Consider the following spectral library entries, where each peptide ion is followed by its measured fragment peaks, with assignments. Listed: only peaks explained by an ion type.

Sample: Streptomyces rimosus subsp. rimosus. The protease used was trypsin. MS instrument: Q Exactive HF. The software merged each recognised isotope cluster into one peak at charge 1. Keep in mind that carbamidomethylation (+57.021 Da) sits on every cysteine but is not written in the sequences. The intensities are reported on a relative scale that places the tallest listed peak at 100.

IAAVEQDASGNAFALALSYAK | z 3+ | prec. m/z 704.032
[147.113, 15] y1
[157.134, 30] a2
[171.113, 10] int(AV)
[185.129, 51] b2
[191.118, 12] int(AF-CO)
[201.124, 11] y2-NH3
[218.150, 22] y2
[219.114, 12] int(AF)
[256.166, 47] b3
[259.106, 9] int(SGN)
[327.240, 15] a4
[355.235, 12] b4
[381.214, 25] y3
[468.247, 50] y4
[484.277, 11] b5
[581.332, 44] y5
[652.369, 78] y6
[727.366, 20] b7
[765.453, 78] y7
[798.405, 14] b8
[836.491, 100] y8
[983.561, 58] y9
[1054.597, 12] y10
[1056.496, 19] b11
[1127.537, 85] b12
Probability correct: 0.99

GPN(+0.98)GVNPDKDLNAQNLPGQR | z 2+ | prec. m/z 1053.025
[175.118, 3] y1
[270.108, 1] b3
[327.128, 1] b4
[341.181, 1] int(PDK)
[440.226, 1] y4-NH3
[457.252, 13] y4
[523.218, 1] b6-NH3
[540.241, 1] b6
[684.383, 2] y6
[812.428, 5] y7
[831.923, 1] y15-NH3^2+
[840.434, 2] y15^2+
[840.928, 3] y15^2+ M+1
[883.478, 3] y8
[997.519, 3] y9
[1110.593, 4] y10
[1225.636, 4] y11
[1353.719, 2] y12
[1565.805, 19] y14
[1648.780, 1] b16
[1679.839, 5] y15
[1835.932, 9] y17
[2105.042, 100] p
Probability correct: 0.95

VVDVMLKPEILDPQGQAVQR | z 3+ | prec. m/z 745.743
[171.150, 19] a2
[175.120, 18] y1
[199.145, 9] b2
[314.172, 18] b3
[346.144, 9] int(DVM)
[413.241, 6] b4
[544.282, 7] b5
[568.301, 9] int(PEILD)
[658.366, 35] y6
[769.401, 6] y7-NH3
[786.424, 8] y7
[866.452, 10] y8-NH3
[883.478, 100] y8
[998.502, 10] y9
[1352.754, 6] b12
[1450.769, 24] y13
Probability correct: 0.99